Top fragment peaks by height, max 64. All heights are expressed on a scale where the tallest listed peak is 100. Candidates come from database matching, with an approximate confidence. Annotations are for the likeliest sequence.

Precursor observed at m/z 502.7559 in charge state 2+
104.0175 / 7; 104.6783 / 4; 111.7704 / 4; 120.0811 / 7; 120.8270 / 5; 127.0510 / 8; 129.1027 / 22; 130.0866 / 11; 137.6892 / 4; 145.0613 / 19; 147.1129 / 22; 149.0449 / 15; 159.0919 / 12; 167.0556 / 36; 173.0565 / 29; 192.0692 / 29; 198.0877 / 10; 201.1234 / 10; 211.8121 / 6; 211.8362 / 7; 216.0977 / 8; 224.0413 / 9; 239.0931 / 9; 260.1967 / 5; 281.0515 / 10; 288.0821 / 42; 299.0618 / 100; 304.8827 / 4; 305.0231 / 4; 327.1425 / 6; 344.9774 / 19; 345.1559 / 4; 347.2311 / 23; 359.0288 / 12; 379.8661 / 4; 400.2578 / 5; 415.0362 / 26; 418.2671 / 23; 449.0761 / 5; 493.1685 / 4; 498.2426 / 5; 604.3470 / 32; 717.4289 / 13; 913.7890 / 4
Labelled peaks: y1 147.11, y2 260.20, y3 347.23, y4 418.27, y5 604.35, y6 717.43, b2 173.06, b3 288.08, y1-H2O 129.10, y1-NH3 130.09, y4-H2O 400.26, y4-NH3^2 201.12, a2 145.06, WAS internal 345.16, imm. W 159.09
Best hit: DGDLWASIK
Reliability: 0.99
Elemental formula: C45H69N11O15
Monoisotopic mass: 1003.4975 Da
Precursor mass error: -0.2 ppm
Explained intensity: 42%
Bond coverage: 7 of 8
Protein's organism: Bacillus subtilis
Precursor neutral mass: 1003.497 Da

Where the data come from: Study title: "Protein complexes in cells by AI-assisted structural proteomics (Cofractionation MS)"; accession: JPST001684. Sample organism: Bacillus subtilis subsp. subtilis str. 168. B. subtilis 168 cells crosslinked in cell with DSSO or untreated, lysed, native size-exclusion co-fractionation, trypsin digestion, C18 cleanup; label-free LC-MS/MS on Q Exactive HF with Ultimate 3000, 90 min gradient; MaxQuant peak lists. Sample details: strain: 168. Proteolysis was carried out with trypsin.